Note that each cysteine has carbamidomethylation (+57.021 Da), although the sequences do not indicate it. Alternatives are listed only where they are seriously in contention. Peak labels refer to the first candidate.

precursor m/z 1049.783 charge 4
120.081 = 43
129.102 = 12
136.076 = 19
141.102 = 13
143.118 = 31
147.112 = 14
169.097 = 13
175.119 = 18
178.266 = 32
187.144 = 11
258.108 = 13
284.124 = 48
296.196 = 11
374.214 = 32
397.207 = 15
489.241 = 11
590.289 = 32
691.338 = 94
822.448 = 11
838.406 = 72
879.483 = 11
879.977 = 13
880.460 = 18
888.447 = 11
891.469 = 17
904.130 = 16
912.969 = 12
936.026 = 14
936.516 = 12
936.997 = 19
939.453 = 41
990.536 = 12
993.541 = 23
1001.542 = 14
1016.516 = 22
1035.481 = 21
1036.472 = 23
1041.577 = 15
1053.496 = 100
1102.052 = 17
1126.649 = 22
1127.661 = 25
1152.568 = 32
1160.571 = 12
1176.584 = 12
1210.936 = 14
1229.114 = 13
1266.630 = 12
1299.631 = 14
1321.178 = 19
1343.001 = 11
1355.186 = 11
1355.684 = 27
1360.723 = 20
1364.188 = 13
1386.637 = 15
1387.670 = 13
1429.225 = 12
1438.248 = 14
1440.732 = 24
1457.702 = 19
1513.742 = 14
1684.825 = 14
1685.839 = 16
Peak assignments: 175.119 = y1 +R, 374.214 = y3 +QA, 489.241 = y4 +D, 590.289 = y5 +T, 691.338 = y6 +T, 838.406 = y7 +F, 939.453 = y8 +T, 1053.496 = y9 +N, 1152.568 = y10 +V, 1299.631 = y11 +F, 1457.702 = y13 +AS, 1684.825 = y15 +NL, 1016.516 = y18²⁺ +PHL, 1102.052 = y20²⁺ +GN, 1266.630 = y23²⁺ +TLD, 1035.481 = y9-H2O, 1036.472 = y9-NH3, 1440.732 = b27-NH3²⁺, 143.118 = a2, 141.102 = int. PA-CO, 169.097 = int. PA, 284.124 = int. PAD, 397.207 = int. LPAD, 120.081 = F immonium, 136.076 = Y immonium, 1685.839 = y15 isotope
Proposed peptides:
1. GLPADLSYQLIHNELTLDGNPHLNLASFVNTFTTDQAR	good
Molecular formula: C186H287N51O60
Calculated mass: 4195.0974 Da
Intensity explained: 58%
Bond coverage: 15 of 37

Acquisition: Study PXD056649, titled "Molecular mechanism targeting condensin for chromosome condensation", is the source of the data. Taxon: Saccharomyces cerevisiae. Purified proteins crosslinked with BS3 (or EDC/NHS), resolved by SDS-PAGE, bands reduced, alkylated, digested with GluC plus trypsin or trypsin only; EASY-Spray 50 cm C18 nanoLC, Orbitrap Fusion Lumos, high/high MS and MS2 in Orbitrap. Proteolysis: trypsin. The measurements were made on Orbitrap Fusion Lumos.